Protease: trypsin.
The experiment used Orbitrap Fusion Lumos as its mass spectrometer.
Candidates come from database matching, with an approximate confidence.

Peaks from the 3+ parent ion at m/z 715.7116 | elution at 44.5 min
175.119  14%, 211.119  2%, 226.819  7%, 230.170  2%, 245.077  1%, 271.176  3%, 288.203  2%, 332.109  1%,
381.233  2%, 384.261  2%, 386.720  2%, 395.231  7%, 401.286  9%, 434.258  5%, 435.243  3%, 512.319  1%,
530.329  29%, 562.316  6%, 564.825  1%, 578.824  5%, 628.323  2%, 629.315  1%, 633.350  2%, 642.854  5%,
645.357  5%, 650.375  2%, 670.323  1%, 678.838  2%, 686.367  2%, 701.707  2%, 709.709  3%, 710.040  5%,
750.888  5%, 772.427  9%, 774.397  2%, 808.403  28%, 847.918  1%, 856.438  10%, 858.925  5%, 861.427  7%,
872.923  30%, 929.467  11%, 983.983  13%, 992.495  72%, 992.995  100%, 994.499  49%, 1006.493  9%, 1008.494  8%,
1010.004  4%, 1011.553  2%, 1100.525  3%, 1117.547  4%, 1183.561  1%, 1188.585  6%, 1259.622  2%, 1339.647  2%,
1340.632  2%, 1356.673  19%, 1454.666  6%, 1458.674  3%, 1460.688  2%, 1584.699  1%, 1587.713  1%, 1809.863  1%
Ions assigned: y1+ +R at 175.119, y2+ +L at 288.203, y3+ +L at 401.286, y4+ +E at 530.329, y5+ +D at 645.357, y6+ +E at 774.397, y7+ +S at 861.427, y9+ +QQ at 1117.547, y10+ +A at 1188.585, y11+ +A at 1259.622, y12+ +P at 1356.673, y12++ at 678.838, y15++ +QAR at 856.438, b1+ +(+304.21)-E at 434.258, b2+ +Q at 562.316, b3+ +A at 633.350, b4++ +R at 395.231, b8++ at 578.824, b9++ +Q at 642.854, b10++ +S at 686.367, b11++ +E at 750.888, b12++ +D at 808.403, b13++ +E at 872.923, b14++ +L at 929.467, y2-NH3+ at 271.176, y3-NH3+ at 384.261, y4-H2O+ at 512.319, y5-NH3+ at 628.323, y9-NH3+ at 1100.525, y12-NH3+ at 1339.647, y12-NH3++ at 670.323, y15-NH3++ at 847.918, b4-NH3+ at 772.427, b4-NH3++ at 386.720, b5-NH3++ at 435.243, b7-NH3+ at 1011.553, precursor-H2O+++ at 709.709, precursor-NH3+++ at 710.040, internal-ED at 245.077, internal-SED at 332.109
Possible peptides:
1) (+304.21)-EQARPAAQQSEDELLR, high
Chemical formula: C83[13C]7H150N26[15N]2O32 | Precursor error: -0.8 ppm | Matched intensity: 46% | Bond coverage: 15 of 15 | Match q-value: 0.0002